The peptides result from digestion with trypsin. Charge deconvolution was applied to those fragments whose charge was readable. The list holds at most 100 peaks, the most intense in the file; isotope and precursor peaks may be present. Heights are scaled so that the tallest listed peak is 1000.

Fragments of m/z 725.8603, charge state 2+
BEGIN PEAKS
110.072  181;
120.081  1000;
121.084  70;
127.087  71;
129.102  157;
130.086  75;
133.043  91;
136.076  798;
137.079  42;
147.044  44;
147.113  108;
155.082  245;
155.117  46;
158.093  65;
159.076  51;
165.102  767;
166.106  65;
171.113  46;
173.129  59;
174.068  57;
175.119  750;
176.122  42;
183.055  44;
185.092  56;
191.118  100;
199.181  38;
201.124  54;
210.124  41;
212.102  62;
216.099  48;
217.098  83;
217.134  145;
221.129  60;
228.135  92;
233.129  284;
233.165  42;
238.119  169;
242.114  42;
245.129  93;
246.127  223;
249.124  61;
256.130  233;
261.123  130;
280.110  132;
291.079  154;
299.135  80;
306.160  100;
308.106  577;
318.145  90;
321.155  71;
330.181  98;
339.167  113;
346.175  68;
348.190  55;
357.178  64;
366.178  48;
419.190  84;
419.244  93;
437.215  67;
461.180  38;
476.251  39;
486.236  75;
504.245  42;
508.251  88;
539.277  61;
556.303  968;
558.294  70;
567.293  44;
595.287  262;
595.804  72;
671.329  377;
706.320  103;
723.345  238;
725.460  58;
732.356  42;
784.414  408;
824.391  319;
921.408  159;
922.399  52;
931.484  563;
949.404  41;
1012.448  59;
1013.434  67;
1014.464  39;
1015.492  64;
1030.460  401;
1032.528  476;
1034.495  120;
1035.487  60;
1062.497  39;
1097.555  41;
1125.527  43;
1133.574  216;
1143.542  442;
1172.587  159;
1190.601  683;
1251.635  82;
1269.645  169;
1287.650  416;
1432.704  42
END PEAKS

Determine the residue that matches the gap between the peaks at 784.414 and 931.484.
Observed 147.070, residue mass 147.068, matched to phenylalanine (F).

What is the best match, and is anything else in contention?
YPGTTFIDHLMR (almost certain)

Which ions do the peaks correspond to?
110.072,immonium H
120.081,immonium F
121.084,immonium F isotope
127.087,internal PG-CO
136.076,immonium Y
137.079,immonium Y isotope
155.082,internal PG
158.093,y1-NH3
159.076,internal GT
175.119,y1
176.122,y1 isotope
221.129,internal TF-CO
233.129,a2
238.119,internal PGT-H2O
249.124,internal TF
256.130,internal PGT
261.123,b2
306.160,y2
318.145,b3
357.178,internal PGTT
366.178,internal IDH
419.190,b4
419.244,y3
504.245,internal PGTTF
508.251,y8-NH3++
539.277,y4-NH3
556.303,y4
567.293,y9++
595.804,y10++
671.329,y5
784.414,y6
931.484,y7
1014.464,b9-H2O
1032.528,y8
1133.574,y9
1172.587,y10-H2O
1190.601,y10
1269.645,y11-H2O
1287.650,y11

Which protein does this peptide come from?
ATP-citrate synthase (LOC118278502, A0A9R0F5G6, Spodoptera frugiperda), residues 687 to 698 (shared; other genes: 1).

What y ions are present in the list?
y1, y2, y3, y4, y5, y6, y7, y8, y9, y10 and y11.

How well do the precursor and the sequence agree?
The calculated m/z is 725.8610, so the error is -1.0 ppm.